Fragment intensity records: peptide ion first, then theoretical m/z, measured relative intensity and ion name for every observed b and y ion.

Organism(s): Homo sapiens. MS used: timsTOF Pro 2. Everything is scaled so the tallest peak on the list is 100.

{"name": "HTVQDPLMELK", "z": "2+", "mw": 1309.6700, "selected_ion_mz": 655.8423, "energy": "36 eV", "productMz": [389.24, 520.28, 581.27, 678.32, 730.42, 791.40, 845.44, 922.45, 973.50, 1051.49], "abundance": [31, 67, 100, 46, 29, 29, 85, 48, 55, 76], "label": ["y3", "y4", "b5", "b6", "y6", "b7", "y7", "b8", "y8", "b9"]}

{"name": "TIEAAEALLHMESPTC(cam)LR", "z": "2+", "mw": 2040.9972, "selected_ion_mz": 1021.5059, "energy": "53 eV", "productMz": [344.18, 415.22, 486.26, 615.30, 646.33, 686.34, 733.37, 799.42, 862.41, 912.50, 993.45, 1049.56, 1130.51, 1180.60, 1243.59, 1698.83], "abundance": [72, 84, 80, 38, 39, 67, 83, 100, 55, 22, 32, 29, 51, 20, 25, 55], "label": ["b3", "b4", "b5", "b6", "y5", "b7", "y6", "b8", "y7", "b9", "y8", "b10", "y9", "b11", "y10", "y15"]}

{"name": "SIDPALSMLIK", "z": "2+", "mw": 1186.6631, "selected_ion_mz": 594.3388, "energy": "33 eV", "productMz": [260.20, 316.15, 373.28, 504.32, 591.35, 597.32, 684.36, 704.44, 775.47, 872.53, 987.55, 1100.64], "abundance": [59, 30, 53, 100, 73, 25, 48, 81, 86, 94, 56, 6], "label": ["y2", "b3", "y3", "y4", "y5", "b6", "b7", "y6", "y7", "y8", "y9", "y10"]}

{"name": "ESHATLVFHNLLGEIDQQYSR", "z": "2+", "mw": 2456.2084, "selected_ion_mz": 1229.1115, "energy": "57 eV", "productMz": [354.14, 425.18, 425.21, 526.23, 553.27, 639.31, 681.33, 738.38, 796.36, 885.45, 909.44, 1022.51, 1038.49, 1095.51, 1136.55, 1208.59, 1249.63, 1435.72, 1572.78], "abundance": [69, 95, 46, 100, 83, 72, 69, 88, 31, 77, 36, 54, 89, 40, 49, 48, 49, 69, 9], "label": ["b3", "b4", "y3", "b5", "y4", "b6", "y5", "b7", "y6", "b8", "y7", "b9", "y8", "y9", "b10", "y10", "b11", "y12", "y13"]}

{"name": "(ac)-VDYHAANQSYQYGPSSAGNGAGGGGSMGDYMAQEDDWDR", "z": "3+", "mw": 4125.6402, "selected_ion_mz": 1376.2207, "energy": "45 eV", "productMz": [476.23, 591.25, 628.27, 699.31, 706.28, 813.35, 835.32, 916.85, 963.38, 1026.94, 1028.44, 1034.42, 1037.90, 1094.92, 1123.43, 1165.46, 1191.51, 1294.51, 1319.57, 1323.02, 1328.52, 1482.63], "abundance": [55, 68, 54, 40, 44, 79, 42, 74, 30, 29, 71, 65, 99, 90, 100, 58, 58, 48, 54, 70, 48, 39], "label": ["y3", "y4", "b5", "b6", "y5", "b7", "y6", "y16++", "y7", "b19++", "b9", "y8", "y20++", "y21++", "y22++", "y9", "b10", "y26++", "b11", "y27++", "y10", "b12"]}

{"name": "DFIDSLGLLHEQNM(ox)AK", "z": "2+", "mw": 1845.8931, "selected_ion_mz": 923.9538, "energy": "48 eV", "productMz": [365.19, 376.19, 491.21, 578.25, 691.33, 736.33, 861.44, 873.39, 986.47, 1099.56, 1156.58], "abundance": [25, 85, 47, 55, 92, 58, 56, 100, 69, 55, 25], "label": ["y3", "b3", "b4", "b5", "b6", "y6", "b8", "y7", "y8", "y9", "y10"]}

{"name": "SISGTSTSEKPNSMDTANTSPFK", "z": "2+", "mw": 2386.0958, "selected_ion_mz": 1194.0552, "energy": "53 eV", "productMz": [391.23, 446.22, 693.36, 850.38, 1409.64], "abundance": [100, 57, 68, 97, 49], "label": ["y3", "b5", "y6", "b9", "y13"]}

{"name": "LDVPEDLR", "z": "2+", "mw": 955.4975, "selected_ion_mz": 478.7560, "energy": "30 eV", "productMz": [229.12, 288.20, 328.19, 403.23, 532.27, 554.28, 629.33, 669.31, 728.39, 843.42], "abundance": [90, 58, 100, 22, 74, 33, 97, 23, 68, 95], "label": ["b2", "y2", "b3", "y3", "y4", "b5", "y5", "b6", "y6", "y7"]}

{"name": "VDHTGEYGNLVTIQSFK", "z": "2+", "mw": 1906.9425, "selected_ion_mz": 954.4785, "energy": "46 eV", "productMz": [352.16, 381.21, 453.21, 509.27, 510.23, 622.36, 639.27, 723.40, 822.47, 859.36, 935.56, 1049.60, 1185.55, 1269.68, 1455.75], "abundance": [52, 54, 89, 49, 79, 100, 44, 42, 94, 63, 37, 64, 57, 81, 27], "label": ["b3", "y3", "b4", "y4", "b5", "y5", "b6", "y6", "y7", "b8", "y8", "y9", "b11", "y11", "y13"]}

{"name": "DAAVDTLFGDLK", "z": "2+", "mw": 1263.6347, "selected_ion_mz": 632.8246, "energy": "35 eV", "productMz": [258.11, 432.25, 579.31, 686.34, 692.40, 793.45, 908.47, 1005.45, 1007.54, 1078.58], "abundance": [100, 90, 100, 69, 20, 69, 26, 60, 60, 34], "label": ["b3", "y4", "y5", "b7", "y6", "y7", "y8", "b10", "y9", "y10"]}

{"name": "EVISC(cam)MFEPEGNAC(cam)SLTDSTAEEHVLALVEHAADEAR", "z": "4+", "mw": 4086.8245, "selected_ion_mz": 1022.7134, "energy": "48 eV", "productMz": [375.20, 561.26, 632.30, 720.31, 765.90, 769.36, 830.43, 898.40, 996.42, 997.47, 1024.51, 1110.55, 1132.54, 1189.09, 1232.60, 1433.67], "abundance": [46, 54, 85, 49, 59, 44, 33, 27, 74, 51, 73, 54, 41, 55, 65, 100], "label": ["y3", "y5", "y6", "b6", "y14++", "y7", "y15++", "y8", "b8", "y9", "y19++", "y10", "y21++", "y22++", "y23++", "y27++"]}

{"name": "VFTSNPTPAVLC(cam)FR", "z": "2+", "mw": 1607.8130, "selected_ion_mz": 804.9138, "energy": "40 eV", "productMz": [247.14, 348.19, 482.22, 549.27, 595.30, 646.32, 694.37, 765.41, 844.42, 862.46, 963.51, 1060.56, 1174.60, 1261.64, 1362.68], "abundance": [51, 67, 53, 100, 25, 85, 36, 66, 30, 43, 23, 84, 33, 67, 41], "label": ["b2", "b3", "y3", "b5", "y4", "b6", "y5", "y6", "b8", "y7", "y8", "y9", "y10", "y11", "y12"]}

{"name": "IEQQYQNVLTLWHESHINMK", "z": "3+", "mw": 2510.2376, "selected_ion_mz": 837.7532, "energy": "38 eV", "productMz": [392.20, 499.25, 662.31, 729.37, 804.42, 858.41, 925.47, 1003.48, 1007.00, 1071.03, 1294.64, 1508.77], "abundance": [77, 55, 45, 100, 69, 9, 22, 50, 77, 92, 55, 50], "label": ["y3", "b4", "b5", "y6", "y13++", "y7", "y15++", "b8", "y16++", "y17++", "y10", "y12"]}